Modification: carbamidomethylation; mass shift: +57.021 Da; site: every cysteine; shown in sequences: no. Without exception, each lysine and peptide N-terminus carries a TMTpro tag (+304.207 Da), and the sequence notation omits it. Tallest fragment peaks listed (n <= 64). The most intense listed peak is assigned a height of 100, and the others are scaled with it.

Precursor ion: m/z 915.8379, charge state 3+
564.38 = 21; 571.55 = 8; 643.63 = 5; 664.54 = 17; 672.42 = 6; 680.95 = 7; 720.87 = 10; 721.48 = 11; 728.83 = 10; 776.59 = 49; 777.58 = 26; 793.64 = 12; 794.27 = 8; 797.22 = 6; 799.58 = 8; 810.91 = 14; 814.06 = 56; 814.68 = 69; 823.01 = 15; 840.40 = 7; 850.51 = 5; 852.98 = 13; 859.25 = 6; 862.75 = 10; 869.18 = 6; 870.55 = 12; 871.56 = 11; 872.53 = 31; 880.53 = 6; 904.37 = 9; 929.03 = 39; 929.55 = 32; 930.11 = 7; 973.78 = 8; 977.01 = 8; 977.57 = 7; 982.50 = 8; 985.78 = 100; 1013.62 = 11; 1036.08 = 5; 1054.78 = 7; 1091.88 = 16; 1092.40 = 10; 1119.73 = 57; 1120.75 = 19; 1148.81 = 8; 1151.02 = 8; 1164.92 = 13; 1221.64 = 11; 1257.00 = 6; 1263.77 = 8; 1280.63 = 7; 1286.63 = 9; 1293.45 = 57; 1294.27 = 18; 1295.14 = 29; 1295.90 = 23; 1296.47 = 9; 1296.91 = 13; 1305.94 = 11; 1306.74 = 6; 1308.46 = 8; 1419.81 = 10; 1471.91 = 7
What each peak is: 564.38: y2 +LK, 776.59: y4 +PD, 1305.94: y9, 814.06: y12++ +PSD(na), 1164.92: y18++, 664.54: b3 +IVF, 793.64: b4 +E, 1119.73: b7 +NPD, 720.87: b10++ +PSD(na), 823.01: b12++ +GF, 872.53: b13++ +V, 929.03: b14++ +L, 985.78: b15++ +I, 1091.88: b17++ +PD, 862.75: y13-H2O++, 643.63: b9-H2O++, 777.58: y4 isotope, 1120.75: b7 isotope
Match: IVFENPDPSDGFVLIPDLK + a sodium ion in place of a proton (+21.982 Da) (site open) - highly likely, 90%
From protein: m7GpppX diphosphatase (Dcps, Q9DAR7)
Location: 188-206
Neutral mass: 2744.492 Da

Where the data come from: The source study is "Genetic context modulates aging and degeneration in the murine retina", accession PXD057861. Taxon: Mus musculus. Recorded for this sample: material: retina; mixed conditions: nine mouse strains at 4, 12 and 18 months, both sexes, plus pooled carrier channel. Proteins were cut into peptides with trypsin. The mass spectrometer used was Orbitrap Eclipse, with CID as the fragmentation method. Expect fragment mass errors of up to 0.5 m/z.